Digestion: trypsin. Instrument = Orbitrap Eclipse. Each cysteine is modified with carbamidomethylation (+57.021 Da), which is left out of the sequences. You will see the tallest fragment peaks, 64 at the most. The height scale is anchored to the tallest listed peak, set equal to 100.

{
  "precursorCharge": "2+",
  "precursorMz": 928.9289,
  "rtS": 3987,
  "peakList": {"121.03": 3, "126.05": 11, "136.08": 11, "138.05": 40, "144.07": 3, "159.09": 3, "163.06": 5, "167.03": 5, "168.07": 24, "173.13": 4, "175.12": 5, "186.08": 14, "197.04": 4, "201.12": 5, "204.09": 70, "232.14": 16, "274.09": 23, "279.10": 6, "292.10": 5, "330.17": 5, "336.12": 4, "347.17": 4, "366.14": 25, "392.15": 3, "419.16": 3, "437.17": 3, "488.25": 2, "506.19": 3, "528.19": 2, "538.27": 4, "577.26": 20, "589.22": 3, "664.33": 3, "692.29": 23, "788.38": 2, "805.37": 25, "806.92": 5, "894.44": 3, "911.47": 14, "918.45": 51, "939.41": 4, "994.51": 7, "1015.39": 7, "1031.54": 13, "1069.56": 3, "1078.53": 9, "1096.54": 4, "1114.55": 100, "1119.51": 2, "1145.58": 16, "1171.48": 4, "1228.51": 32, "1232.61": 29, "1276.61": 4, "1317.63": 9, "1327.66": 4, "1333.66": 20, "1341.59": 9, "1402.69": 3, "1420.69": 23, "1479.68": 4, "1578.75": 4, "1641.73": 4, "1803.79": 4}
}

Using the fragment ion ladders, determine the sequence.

The uncharged mass of the precursor at m/z 928.9289 (2+) is 1855.843 Da.

Reading from the C-terminal end, the y series starts at water plus a proton (19.018):
y1 175.12: +156.10 = R
y2 232.14: +57.02 = G
y3 347.17: +115.03 = D
y5 577.26: +230.09 = a gap, perhaps E + T, or M + V
y6 692.29: +115.03 = D
y7 805.37: +113.08 = L/I
y8 918.45: +113.08 = L/I
y9 1031.54: +113.09 = L/I
y10 1145.58: +114.04 = N
y11 1232.61: +87.03 = S
y12 1333.66: +101.05 = T
y13 1420.69: +87.03 = S
y15 1578.75: +158.06 = a gap, perhaps A + S, or G + T
How far from the last y ion to MH+? 278.10 = a gap, perhaps D + Y, or F + M

Start at 1.007 (a proton) and follow the b series from the N-terminus:
b2 279.10: +278.09 = a gap, perhaps D + Y, or F + M, or M + M(+15.99)
b3 336.12: +57.02 = G
b4 437.17: +101.05 = T
b? 939.41: +502.24 = a gap that this step does not resolve

These singly charged ions give only part of the sequence: [gap 278.09]GTSTSNLLLD[gap 230.09]DGR. Mass does not tell L from I, so L stands for either.

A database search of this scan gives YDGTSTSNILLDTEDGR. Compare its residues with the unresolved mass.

278.09: YD, 278.090 by calculation
230.09: TE, 230.090 by calculation
The peptide's calculated mass is 1855.844 Da.

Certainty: 99%
Annotation:
- 136.08: imm Y
- 175.12: y1
- 232.14: y2
- 279.10: b2
- 330.17: LDT internal
- 336.12: b3
- 347.17: y3
- 419.16: b4-H2O
- 437.17: b4
- 506.19: b5-H2O
- 577.26: y5
- 692.29: y6
- 805.37: y7
- 918.45: y8
- 939.41: b9
- 1031.54: y9
- 1145.58: y10
- 1232.61: y11
- 1333.66: y12
- 1402.69: y13-H2O
- 1420.69: y13
- 1578.75: y15